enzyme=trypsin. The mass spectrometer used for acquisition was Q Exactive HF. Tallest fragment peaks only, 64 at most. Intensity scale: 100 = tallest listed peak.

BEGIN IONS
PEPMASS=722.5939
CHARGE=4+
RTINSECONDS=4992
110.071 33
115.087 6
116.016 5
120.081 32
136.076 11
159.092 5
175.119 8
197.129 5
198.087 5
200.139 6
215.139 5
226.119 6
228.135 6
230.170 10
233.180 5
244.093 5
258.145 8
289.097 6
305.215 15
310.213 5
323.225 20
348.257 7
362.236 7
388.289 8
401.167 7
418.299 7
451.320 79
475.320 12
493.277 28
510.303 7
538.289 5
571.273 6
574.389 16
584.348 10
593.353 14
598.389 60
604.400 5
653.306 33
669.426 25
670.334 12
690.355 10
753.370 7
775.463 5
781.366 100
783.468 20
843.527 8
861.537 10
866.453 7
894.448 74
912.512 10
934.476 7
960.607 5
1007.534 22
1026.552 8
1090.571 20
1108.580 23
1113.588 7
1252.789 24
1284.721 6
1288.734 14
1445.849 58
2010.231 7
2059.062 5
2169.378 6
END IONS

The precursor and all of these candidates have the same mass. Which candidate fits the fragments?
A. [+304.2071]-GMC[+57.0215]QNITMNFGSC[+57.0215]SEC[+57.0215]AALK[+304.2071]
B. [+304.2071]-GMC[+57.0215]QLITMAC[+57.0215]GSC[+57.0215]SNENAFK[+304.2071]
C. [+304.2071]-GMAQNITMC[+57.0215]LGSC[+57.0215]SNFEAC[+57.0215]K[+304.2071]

Candidate B: [+304.2071]-GMC[+57.0215]QLITMAC[+57.0215]GSC[+57.0215]SNENAFK[+304.2071]. The b and y ions that match come to 5 for A, 14 for B and 3 for C.

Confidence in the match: 99%
Marked peaks:
ion	m/z
immonium F	120.081
internal IT-H2O	197.129
internal IT	215.139
internal NE	244.093
internal C[+57.0215]Q	289.097
tag ion	305.215
b1	362.236
y1	451.320
b2	493.277
y2	598.389
b3	653.306
y3	669.426
a4	753.370
b4	781.366
y4	783.468
a5	866.453
b5	894.448
y5	912.512
b6	1007.534
y6	1026.552
b7-H2O	1090.571
b7	1108.580
y7	1113.588